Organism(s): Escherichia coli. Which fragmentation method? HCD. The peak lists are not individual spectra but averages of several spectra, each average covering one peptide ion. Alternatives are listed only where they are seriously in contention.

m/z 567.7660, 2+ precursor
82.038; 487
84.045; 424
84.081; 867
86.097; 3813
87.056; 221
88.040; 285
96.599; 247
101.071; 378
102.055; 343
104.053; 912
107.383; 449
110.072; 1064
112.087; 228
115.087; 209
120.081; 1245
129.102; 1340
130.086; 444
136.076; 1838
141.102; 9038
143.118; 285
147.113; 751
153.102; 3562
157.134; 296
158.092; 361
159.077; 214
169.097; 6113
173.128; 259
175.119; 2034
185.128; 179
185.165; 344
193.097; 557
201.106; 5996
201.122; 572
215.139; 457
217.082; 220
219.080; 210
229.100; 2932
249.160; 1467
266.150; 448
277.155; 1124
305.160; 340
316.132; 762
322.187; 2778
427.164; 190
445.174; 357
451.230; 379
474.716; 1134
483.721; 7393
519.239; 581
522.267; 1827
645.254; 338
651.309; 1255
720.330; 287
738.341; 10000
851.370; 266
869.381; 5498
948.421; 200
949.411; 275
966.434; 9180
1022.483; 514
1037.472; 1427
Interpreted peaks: y1 (175.119), y2 (322.187), y3 (451.230), y4 (522.267), y5 (651.309), y6 (738.341), y7 (869.381), y8 (966.434), y8^2+ (483.721), y9 (1037.472), y9^2+ (519.239), b2 (169.097), b3 (266.150), y1-NH3 (158.092), y2-NH3 (305.160), y6-H2O (720.330), y7-H2O (851.370), y8-H2O (948.421), y8-NH3 (949.411), y8-H2O^2+ (474.716), a2 (141.102), internal PM-CO (201.106), internal SE (217.082), internal MS (219.080), internal PM (229.100), internal PMS (316.132), internal PMSE (445.174), internal PMSEAE (645.254), immonium E-H2O (84.045), immonium E (102.055), immonium M (104.053), immonium R-NH3 (112.087), immonium F (120.081)
Hits:
#1 PAPMSEAEFR (prob. 99%)
PTMs: none; Chemical formula: C49H75N13O16S; Theoretical neutral mass: 1133.5175 Da; Share of listed intensity explained: 77%; Backbone bonds with an ion: 9 of 9; Source protein: Transaldolase A (talA, P0A867); Position in protein: 272-281; Organism: Escherichia coli; Stretches of unproven order: none